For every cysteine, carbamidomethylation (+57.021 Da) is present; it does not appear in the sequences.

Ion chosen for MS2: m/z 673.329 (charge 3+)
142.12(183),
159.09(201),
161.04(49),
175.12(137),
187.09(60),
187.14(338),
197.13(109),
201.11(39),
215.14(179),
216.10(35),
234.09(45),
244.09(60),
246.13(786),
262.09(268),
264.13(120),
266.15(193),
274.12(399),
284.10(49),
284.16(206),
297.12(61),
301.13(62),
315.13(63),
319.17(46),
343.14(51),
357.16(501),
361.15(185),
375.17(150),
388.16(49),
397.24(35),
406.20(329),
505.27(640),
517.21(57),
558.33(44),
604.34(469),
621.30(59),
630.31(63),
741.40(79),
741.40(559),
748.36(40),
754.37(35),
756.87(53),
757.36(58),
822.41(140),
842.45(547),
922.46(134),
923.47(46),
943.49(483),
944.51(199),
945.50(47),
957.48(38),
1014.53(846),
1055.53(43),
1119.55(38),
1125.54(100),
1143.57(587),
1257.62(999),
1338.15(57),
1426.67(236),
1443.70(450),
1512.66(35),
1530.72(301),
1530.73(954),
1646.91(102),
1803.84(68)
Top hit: ITCISWNEATTHVVSGSR
Confidence: high, 99%
Mods: only the fixed ones | Formula: C85H136N26O29S | Bonds covered: 15 of 17 | Neutral mass: 2016.965 Da | Stretches of unproven order: I1-T2, G16-S17
Fragment assignments: Imm-W (159.09), y1 (175.12), a2 (187.14), b2-H2O (197.13), b2 (215.14), internal-NE-CO (216.10), internal-TC-CO (234.09), internal-NE (244.09), internal-CI-CO (246.13), internal-TC (262.09), internal-CI (274.12), internal-NEA-H2O (297.12), internal-WN (301.13), internal-NEA (315.13), y3 (319.17), internal-CIS-H2O (343.14), b3-H2O (357.16), internal-CIS (361.15), b3 (375.17), internal-SWN (388.16), y4 (406.20), y5 (505.27), internal-SWNE (517.21), y6 (604.34), y7 (741.40), b13-H2O^2+ (748.36), y14-H2O^2+ (756.87), b13^2+ (757.36), y15^2+ (822.41), y8 (842.45), y9 (943.49), y10 (1014.53), y11 (1143.57), y12 (1257.62), y13-NH3 (1426.67), y13 (1443.70), y14 (1530.73), y16 (1803.84)

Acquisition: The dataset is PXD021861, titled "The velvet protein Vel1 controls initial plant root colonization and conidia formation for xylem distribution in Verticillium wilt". In terms of species, the sample is from Verticillium dahliae JR2. Sample conditions: strain: JR2; material: mycelium; medium: potato dextrose medium; time: 72 h growth; extract: GFP-Trap affinity pull-down. enzyme=trypsin. Note that the instrument was Q Exactive HF. Multiply charged fragments may be listed at their singly charged m/z, since the data were charge-deconvoluted.